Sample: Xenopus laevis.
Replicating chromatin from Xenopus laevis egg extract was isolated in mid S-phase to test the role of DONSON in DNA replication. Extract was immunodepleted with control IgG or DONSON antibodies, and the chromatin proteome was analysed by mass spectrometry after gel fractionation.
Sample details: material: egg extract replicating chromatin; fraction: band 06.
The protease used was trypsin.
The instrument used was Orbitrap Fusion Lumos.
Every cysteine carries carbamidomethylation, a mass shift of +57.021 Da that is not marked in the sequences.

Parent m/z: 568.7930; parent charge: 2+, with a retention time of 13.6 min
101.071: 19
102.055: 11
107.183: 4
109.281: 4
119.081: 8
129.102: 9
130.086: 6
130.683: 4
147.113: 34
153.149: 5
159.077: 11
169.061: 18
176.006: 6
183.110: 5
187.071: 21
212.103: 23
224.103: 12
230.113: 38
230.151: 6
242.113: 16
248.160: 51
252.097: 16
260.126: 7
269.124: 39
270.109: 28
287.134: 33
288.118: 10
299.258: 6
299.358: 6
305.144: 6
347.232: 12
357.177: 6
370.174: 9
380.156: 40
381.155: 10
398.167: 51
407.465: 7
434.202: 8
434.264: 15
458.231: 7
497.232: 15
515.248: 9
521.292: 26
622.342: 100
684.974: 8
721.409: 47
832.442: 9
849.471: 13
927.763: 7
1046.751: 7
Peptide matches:
  EGTQVTSSVTK | 99%
Chemical formula: C46H81N13O20; Theoretical neutral mass: 1135.5721 Da; Explained intensity: 76%; Backbone bonds with an ion: 9 of 10; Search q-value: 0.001; Measured neutral mass: 1135.571 Da; Residues whose order the peaks leave open: E1-G2
Ions assigned: 101.07 imm. Q, 102.06 a1, 129.10 y1-H2O, 130.09 y1-NH3, 147.11 y1, 159.08 a2, 169.06 b2-H2O, 187.07 b2, 212.10 int(TQ-H2O), 230.11 int(TQ), 230.15 y2-H2O, 248.16 y2, 260.13 a3, 269.12 int(GTQ-H2O), 270.11 b3-H2O, 287.13 int(GTQ), 288.12 b3, 347.23 y3, 398.17 b4-H2O, 434.26 y4, 497.23 b5-H2O, 515.25 b5, 521.29 y5, 622.34 y6, 721.41 y7, 832.44 y8-NH3, 849.47 y8